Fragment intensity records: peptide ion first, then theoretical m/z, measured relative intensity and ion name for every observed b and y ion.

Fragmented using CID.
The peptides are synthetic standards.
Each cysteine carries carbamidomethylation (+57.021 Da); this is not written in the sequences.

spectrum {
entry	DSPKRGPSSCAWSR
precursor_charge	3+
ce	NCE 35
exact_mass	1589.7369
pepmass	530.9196
1) 175.12 68 [y1]
2) 203.07 27 [b2]
3) 224.62 7 [y3^2]
4) 260.14 6 [y4^2]
5) 262.15 45 [y2]
6) 300.12 6 [b3]
7) 321.17 8 [b6^2]
8) 340.15 34 [y5^2]
9) 369.70 7 [b7^2]
10) 383.67 18 [y6^2]
11) 413.21 11 [b8^2]
12) 427.18 19 [y7^2]
13) 448.23 215 [y3]
14) 456.73 23 [b9^2]
15) 475.71 55 [y8^2]
16) 519.27 858 [y4]
17) 536.75 19 [b10^2]
18) 572.26 21 [b11^2]
19) 582.27 248 [y10^2]
20) 584.32 12 [b5]
21) 641.34 16 [b6]
22) 646.32 238 [y11^2]
23) 665.30 42 [b12^2]
24) 679.30 127 [y5]
25) 694.85 999 [y12^2]
26) 708.82 61 [b13^2]
27) 738.36 29 [y13^2]
28) 738.39 29 [b7]
29) 766.33 93 [y6]
30) 825.42 3 [b8]
31) 853.36 37 [y7]
32) 912.45 2 [b9]
33) 950.41 16 [y8]
34) 1007.44 26 [y9]
35) 1072.48 1 [b10]
36) 1143.52 1 [b11]
37) 1163.54 1 [y10]
38) 1329.60 1 [b12]
}

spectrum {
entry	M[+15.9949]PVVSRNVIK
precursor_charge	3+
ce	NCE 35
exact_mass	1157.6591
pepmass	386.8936
1) 147.11 129 [y1]
2) 180.14 6 [y3^2]
3) 237.16 19 [y4^2]
4) 245.10 76 [b2]
5) 260.20 100 [y2]
6) 315.21 131 [y5^2]
7) 343.69 105 [b6^2]
8) 344.16 261 [b3]
9) 358.72 641 [y6^2]
10) 359.27 702 [y3]
11) 400.71 49 [b7^2]
12) 408.26 336 [y7^2]
13) 443.23 84 [b4]
14) 450.24 378 [b8^2]
15) 457.79 464 [y8^2]
16) 473.31 138 [y4]
17) 506.32 849 [y9^2]
18) 506.78 999 [b9^2]
19) 530.26 207 [b5]
20) 629.41 12 [y5]
21) 686.37 4 [b6]
22) 716.44 14 [y6]
23) 800.41 7 [b7]
24) 815.51 6 [y7]
25) 899.48 34 [b8]
26) 914.58 1 [y8]
}

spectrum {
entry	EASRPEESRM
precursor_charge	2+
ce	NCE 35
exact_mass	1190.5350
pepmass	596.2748
1) 201.09 10 [b2]
2) 271.14 11 [b5^2]
3) 288.12 9 [b3]
4) 306.16 6 [y2]
5) 326.14 7 [y5^2]
6) 335.66 2 [b6^2]
7) 374.67 67 [y6^2]
8) 393.19 999 [y3]
9) 400.18 14 [b7^2]
10) 444.22 214 [b4]
11) 452.72 24 [y7^2]
12) 496.23 93 [y8^2]
13) 521.75 924 [b9^2]
14) 522.23 924 [y4]
15) 531.75 783 [y9^2]
16) 541.27 94 [b5]
17) 651.28 32 [y5]
18) 670.32 274 [b6]
19) 748.33 569 [y6]
20) 799.36 844 [b7]
21) 886.39 58 [b8]
22) 904.43 21 [y7]
23) 991.46 2 [y8]
24) 1042.49 2 [b9]
25) 1062.50 5 [y9]
}

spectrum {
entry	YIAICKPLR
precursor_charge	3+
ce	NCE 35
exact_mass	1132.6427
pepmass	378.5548
1) 144.61 1 [y2^2]
2) 257.18 8 [y4^2]
3) 277.15 405 [b2]
4) 288.20 7 [y2]
5) 348.19 50 [b3]
6) 385.26 93 [y3]
7) 393.74 85 [y6^2]
8) 429.25 999 [y7^2]
9) 461.28 21 [b4]
10) 485.80 393 [y8^2]
11) 513.35 29 [y4]
12) 621.31 6 [b5]
13) 673.38 48 [y5]
14) 749.40 2 [b6]
15) 786.47 2 [y6]
16) 846.45 1 [b7]
17) 857.50 1 [y7]
18) 970.59 1 [y8]
}

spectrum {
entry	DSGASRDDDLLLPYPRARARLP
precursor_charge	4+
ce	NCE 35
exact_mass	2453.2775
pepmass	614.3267
1) 203.07 7 [b2]
2) 229.15 5 [y2]
3) 260.09 6 [b3]
4) 287.63 1 [b6^2]
5) 312.87 4 [y8^3]
6) 331.12 4 [b4]
7) 342.22 10 [y6^2]
8) 345.15 1 [b7^2]
9) 367.22 6 [y9^3]
10) 385.26 7 [y3]
11) 399.57 282 [y10^3]
12) 402.66 5 [b8^2]
13) 418.16 1 [b5]
14) 420.27 4 [y7^2]
15) 437.27 186 [y11^3]
16) 456.29 23 [y4]
17) 460.17 50 [b9^2]
18) 468.80 42 [y8^2]
19) 474.96 66 [y12^3]
20) 512.66 999 [y13^3]
21) 516.72 92 [b10^2]
22) 550.33 116 [y9^2]
23) 573.26 84 [b11^2]
24) 574.26 22 [b6]
25) 589.34 52 [y15^3]
26) 591.29 82 [b16^3]
27) 598.85 789 [y10^2]
28) 627.68 26 [y16^3]
29) 629.80 8 [b12^2]
30) 655.40 471 [y11^2]
31) 667.00 9 [b18^3]
32) 678.33 2 [b13^2]
33) 679.72 7 [y17^3]
34) 683.43 9 [y6]
35) 689.28 31 [b7]
36) 690.68 14 [b19^3]
37) 708.73 85 [y18^3]
38) 711.94 212 [y12^2]
39) 732.41 52 [y19^3]
40) 742.72 15 [b20^3]
41) 751.41 251 [y20^3]
42) 759.86 3 [b14^2]
43) 768.48 34 [y13^2]
44) 780.41 22 [b21^3]
45) 780.42 22 [y21^3]
46) 804.31 73 [b8]
47) 825.99 19 [y14^2]
48) 839.53 1 [y7]
49) 883.51 3 [y15^2]
50) 886.43 3 [b16^2]
51) 919.34 239 [b9]
52) 921.95 7 [b17^2]
53) 936.59 2 [y8]
54) 941.02 3 [y16^2]
55) 1032.42 202 [b10]
56) 1035.52 5 [b19^2]
57) 1098.11 1 [y19^2]
58) 1099.65 1 [y9]
59) 1145.51 192 [b11]
60) 1258.59 24 [b12]
61) 1355.64 1 [b13]
}

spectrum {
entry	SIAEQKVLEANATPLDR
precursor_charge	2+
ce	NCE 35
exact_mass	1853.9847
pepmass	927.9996
1) 272.16 11 [b3]
2) 290.15 15 [y2]
3) 401.20 46 [b4]
4) 403.23 11 [y3]
5) 429.23 2 [y8^2]
6) 435.26 1 [b8^2]
7) 493.75 8 [y9^2]
8) 499.78 9 [b9^2]
9) 500.28 623 [y4]
10) 529.26 85 [b5]
11) 535.30 3 [b10^2]
12) 550.29 4 [y10^2]
13) 592.32 6 [b11^2]
14) 601.33 260 [y5]
15) 657.36 67 [b6]
16) 663.87 68 [y12^2]
17) 672.37 158 [y6]
18) 678.36 2 [b13^2]
19) 727.90 102 [y13^2]
20) 756.43 484 [b7]
21) 783.43 60 [b15^2]
22) 786.41 353 [y7]
23) 792.42 65 [y14^2]
24) 827.94 304 [y15^2]
25) 857.45 658 [y8]
26) 869.51 277 [b8]
27) 884.48 29 [y16^2]
28) 986.49 631 [y9]
29) 998.55 231 [b9]
30) 1069.59 150 [b10]
31) 1099.57 999 [y10]
32) 1183.63 60 [b11]
33) 1198.64 761 [y11]
34) 1254.67 121 [b12]
35) 1326.74 238 [y12]
36) 1355.72 278 [b13]
37) 1452.77 2 [b14]
38) 1454.80 66 [y13]
39) 1565.85 21 [b15]
40) 1583.84 18 [y14]
41) 1654.88 14 [y15]
42) 1680.88 172 [b16]
}

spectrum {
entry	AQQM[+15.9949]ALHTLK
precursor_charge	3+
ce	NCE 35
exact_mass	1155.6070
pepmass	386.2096
1) 147.11 23 [y1]
2) 181.13 1 [y3^2]
3) 200.10 322 [b2]
4) 260.20 10 [y2]
5) 306.20 14 [y5^2]
6) 328.16 24 [b3]
7) 341.72 38 [y6^2]
8) 361.24 45 [y3]
9) 398.69 7 [b7^2]
10) 415.23 142 [y7^2]
11) 449.22 19 [b8^2]
12) 475.20 15 [b4]
13) 479.26 999 [y8^2]
14) 498.30 90 [y4]
15) 505.76 21 [b9^2]
16) 543.29 64 [y9^2]
17) 546.23 32 [b5]
18) 611.39 14 [y5]
19) 659.32 6 [b6]
20) 682.42 27 [y6]
21) 796.38 2 [b7]
22) 829.46 4 [y7]
23) 897.42 1 [b8]
}

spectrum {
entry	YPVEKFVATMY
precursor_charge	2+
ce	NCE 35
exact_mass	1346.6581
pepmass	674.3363
1) 261.12 141 [b2]
2) 309.17 9 [b5^2]
3) 313.12 334 [y2]
4) 360.19 79 [b3]
5) 414.17 80 [y3]
6) 430.22 8 [y7^2]
7) 432.24 37 [b7^2]
8) 467.76 31 [b8^2]
9) 485.21 123 [y4]
10) 489.23 140 [b4]
11) 494.74 17 [y8^2]
12) 518.28 124 [b9^2]
13) 544.28 55 [y9^2]
14) 583.80 999 [b10^2]
15) 584.27 999 [y5]
16) 592.80 577 [y10^2]
17) 617.33 125 [b5]
18) 731.34 36 [y6]
19) 764.40 57 [b6]
20) 859.44 170 [y7]
21) 863.47 423 [b7]
22) 934.50 395 [b8]
23) 988.48 285 [y8]
24) 1035.55 504 [b9]
25) 1087.55 281 [y9]
26) 1166.59 220 [b10]
27) 1184.60 41 [y10]
}

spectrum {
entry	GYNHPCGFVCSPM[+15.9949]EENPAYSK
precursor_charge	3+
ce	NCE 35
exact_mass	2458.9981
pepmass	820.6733
1) 234.14 28 [y2]
2) 283.15 2 [y5^2]
3) 285.13 2 [b5^2]
4) 335.14 2 [b3]
5) 340.17 5 [y6^2]
6) 365.14 1 [b6^2]
7) 397.21 97 [y3]
8) 467.19 10 [b8^2]
9) 468.25 16 [y4]
10) 469.22 10 [y8^2]
11) 472.19 24 [b4]
12) 516.72 35 [b9^2]
13) 542.73 10 [y9^2]
14) 565.30 219 [y5]
15) 569.25 12 [b5]
16) 591.26 999 [y10^2]
17) 596.74 63 [b10^2]
18) 634.78 397 [y11^2]
19) 640.25 185 [b11^2]
20) 679.34 174 [y6]
21) 688.78 31 [b12^2]
22) 714.79 356 [y12^2]
23) 729.28 24 [b6]
24) 762.30 91 [b13^2]
25) 764.33 98 [y13^2]
26) 786.30 66 [b7]
27) 808.38 115 [y7]
28) 866.37 8 [y15^2]
29) 891.34 190 [b15^2]
30) 933.37 114 [b8]
31) 937.43 113 [y8]
32) 946.39 10 [y16^2]
33) 948.36 260 [b16^2]
34) 994.91 67 [y17^2]
35) 1032.41 484 [b18^2]
36) 1032.44 484 [b9]
37) 1063.44 7 [y18^2]
38) 1084.46 54 [y9]
39) 1113.94 444 [b19^2]
40) 1120.46 11 [y19^2]
41) 1157.45 70 [b20^2]
42) 1181.51 303 [y10]
43) 1192.47 151 [b10]
44) 1268.55 141 [y11]
45) 1279.50 287 [b11]
46) 1376.55 2 [b12]
47) 1428.58 25 [y12]
48) 1523.59 5 [b13]
49) 1527.65 1 [y13]
50) 1674.71 1 [y14]
51) 1731.74 1 [y15]
}

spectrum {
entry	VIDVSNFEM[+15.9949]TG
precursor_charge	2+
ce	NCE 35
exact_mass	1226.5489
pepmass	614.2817
1) 177.09 35 [y2]
2) 213.16 247 [b2]
3) 324.12 188 [y3]
4) 328.19 457 [b3]
5) 427.26 999 [b4]
6) 453.16 612 [y4]
7) 514.29 461 [b5]
8) 600.23 929 [y5]
9) 628.33 544 [b6]
10) 714.28 496 [y6]
11) 775.40 867 [b7]
12) 801.31 828 [y7]
13) 900.38 145 [y8]
14) 904.44 316 [b8]
15) 1015.40 35 [y9]
16) 1051.48 516 [b9]
}

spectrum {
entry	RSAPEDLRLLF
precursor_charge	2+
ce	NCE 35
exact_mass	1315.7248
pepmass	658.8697
1) 244.14 92 [b2]
2) 271.14 34 [b5^2]
3) 279.17 63 [y2]
4) 315.18 151 [b3]
5) 328.65 8 [b6^2]
6) 331.22 9 [y5^2]
7) 385.20 63 [b7^2]
8) 392.25 11 [y3]
9) 412.23 89 [b4]
10) 453.26 10 [y7^2]
11) 463.25 637 [b8^2]
12) 501.78 71 [y8^2]
13) 519.79 345 [b9^2]
14) 537.30 10 [y9^2]
15) 541.27 999 [b5]
16) 548.36 130 [y4]
17) 576.33 970 [b10^2]
18) 656.30 2 [b6]
19) 661.44 758 [y5]
20) 769.38 125 [b7]
21) 776.47 304 [y6]
22) 905.51 17 [y7]
23) 925.48 5 [b8]
24) 1002.56 193 [y8]
25) 1038.57 3 [b9]
26) 1073.60 134 [y9]
27) 1151.65 21 [b10]
28) 1160.63 314 [y10]
}

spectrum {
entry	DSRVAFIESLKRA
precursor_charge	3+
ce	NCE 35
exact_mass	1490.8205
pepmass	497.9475
1) 187.63 4 [y3^2]
2) 203.07 2 [b2]
3) 244.17 11 [y4^2]
4) 246.16 16 [y2]
5) 265.14 2 [b5^2]
6) 287.69 106 [y5^2]
7) 338.67 20 [b6^2]
8) 352.21 40 [y6^2]
9) 359.17 9 [b3]
10) 374.25 103 [y3]
11) 395.22 15 [b7^2]
12) 408.75 29 [y7^2]
13) 458.24 8 [b4]
14) 459.74 999 [b8^2]
15) 482.28 22 [y8^2]
16) 487.34 50 [y4]
17) 503.25 5 [b9^2]
18) 517.80 13 [y9^2]
19) 529.27 43 [b5]
20) 567.34 18 [y10^2]
21) 574.37 187 [y5]
22) 645.39 3 [y11^2]
23) 676.34 201 [b6]
24) 688.90 1 [y12^2]
25) 701.89 1 [b12^2]
26) 703.41 151 [y6]
27) 789.43 83 [b7]
28) 816.49 13 [y7]
29) 918.47 48 [b8]
30) 963.56 2 [y8]
31) 1005.50 9 [b9]
32) 1118.58 4 [b10]
33) 1246.68 1 [b11]
}